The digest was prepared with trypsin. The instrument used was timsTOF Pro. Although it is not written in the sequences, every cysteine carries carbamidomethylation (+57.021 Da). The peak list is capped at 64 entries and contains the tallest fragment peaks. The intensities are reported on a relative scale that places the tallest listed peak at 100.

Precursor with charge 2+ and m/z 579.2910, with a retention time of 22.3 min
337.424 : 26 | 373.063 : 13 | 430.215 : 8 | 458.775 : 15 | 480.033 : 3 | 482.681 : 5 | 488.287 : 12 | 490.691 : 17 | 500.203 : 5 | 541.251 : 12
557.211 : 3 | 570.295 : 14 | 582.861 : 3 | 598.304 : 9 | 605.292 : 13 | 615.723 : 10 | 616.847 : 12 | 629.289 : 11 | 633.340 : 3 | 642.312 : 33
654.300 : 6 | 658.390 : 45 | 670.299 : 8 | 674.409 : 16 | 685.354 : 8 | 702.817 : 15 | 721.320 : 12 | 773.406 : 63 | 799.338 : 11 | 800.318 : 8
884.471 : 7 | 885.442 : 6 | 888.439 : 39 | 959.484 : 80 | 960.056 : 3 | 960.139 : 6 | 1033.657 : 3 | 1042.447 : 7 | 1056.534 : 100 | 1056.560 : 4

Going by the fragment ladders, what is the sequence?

For the precursor at m/z 579.2910 in charge state 2+, the neutral mass is 1156.567 Da.

With water plus a proton (19.018) as the starting point, the y ladder from the C-terminus reads:
y 488.287: +469.269 = residues left unassigned
y 658.390: +170.103 = a gap that may be A + V, or G + L/I (this step gives no order)
y 773.406: +115.016 = D
y 888.439: +115.033 = D
y 959.484: +71.045 = A
y 1056.534: +97.050 = P
Between the last y ion and the whole peptide (MH+): 101.04 = T

b ions read from the N-terminal end; the starting point is a proton (1.007):
b 500.203: +499.196 = residues left unassigned
b 557.211: +57.008 = G
b 670.299: +113.088 = L/I
Delta mass, final b ion to full peptide (MH+ minus water): 469.27 = residues left unassigned

These steps get as far as TPADDGL<gap 469.269>, leaving the gaps open. Mass does not tell L from I, so L stands for either.

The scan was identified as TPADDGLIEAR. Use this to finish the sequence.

- IEAR: calculated 469.265, observed 469.269
Calculated mass 1156.572 Da; observed 1156.567 Da.

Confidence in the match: 99%
Ion assignments: 488.287 y4 | 658.390 y6 | 773.406 y7 | 888.439 y8 | 959.484 y9 | 1056.534 y10 | 500.203 b5 | 557.211 b6 | 670.299 b7 | 642.312 a7 | 570.295 precursor-18(2+)